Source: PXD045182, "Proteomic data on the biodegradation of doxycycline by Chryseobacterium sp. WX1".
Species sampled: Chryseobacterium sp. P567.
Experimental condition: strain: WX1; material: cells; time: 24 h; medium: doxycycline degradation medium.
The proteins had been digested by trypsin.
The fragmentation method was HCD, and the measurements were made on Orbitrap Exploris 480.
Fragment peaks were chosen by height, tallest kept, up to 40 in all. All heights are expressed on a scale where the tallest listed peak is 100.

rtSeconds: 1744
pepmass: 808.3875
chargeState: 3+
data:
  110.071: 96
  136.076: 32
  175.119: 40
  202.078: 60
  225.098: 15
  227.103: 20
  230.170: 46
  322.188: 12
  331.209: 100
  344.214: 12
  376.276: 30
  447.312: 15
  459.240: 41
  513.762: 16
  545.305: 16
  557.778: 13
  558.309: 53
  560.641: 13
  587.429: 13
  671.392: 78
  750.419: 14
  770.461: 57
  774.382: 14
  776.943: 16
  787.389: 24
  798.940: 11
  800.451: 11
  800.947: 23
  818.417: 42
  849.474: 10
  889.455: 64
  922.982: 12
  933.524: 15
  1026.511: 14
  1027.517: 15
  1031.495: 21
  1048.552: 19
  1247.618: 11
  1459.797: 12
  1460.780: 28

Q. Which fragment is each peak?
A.
110.071 → immonium H
136.076 → immonium Y
175.119 → y1+
225.098 → int(SH)
230.170 → cleaved tag
331.209 → y3+
344.214 → b1+
459.240 → b2+
513.762 → y9++
545.305 → y5+
558.309 → b3+
671.392 → b4+
770.461 → b5+
818.417 → y7+
889.455 → y8+
933.524 → b6+
1026.511 → y9+
1027.517 → y9+ M+1
1048.552 → b7+

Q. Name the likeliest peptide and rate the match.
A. {"[TMT6plex]-NDVIVYDM[Oxidation]DSHAC[Carbamidomethyl]IVDGVR": "near certain"}

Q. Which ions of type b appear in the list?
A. b1, b2, b3, b4, b5, b6 and b7.

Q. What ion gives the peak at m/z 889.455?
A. The ion at m/z 889.455 is y8+, corresponding to the last 8 residues (ACIVDGVR), charge 1+.

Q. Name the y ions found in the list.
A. y1, y3, y5, y7, y8 and y9.

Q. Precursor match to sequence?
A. The theoretical m/z is 808.3893, which gives an error of -2.2 ppm.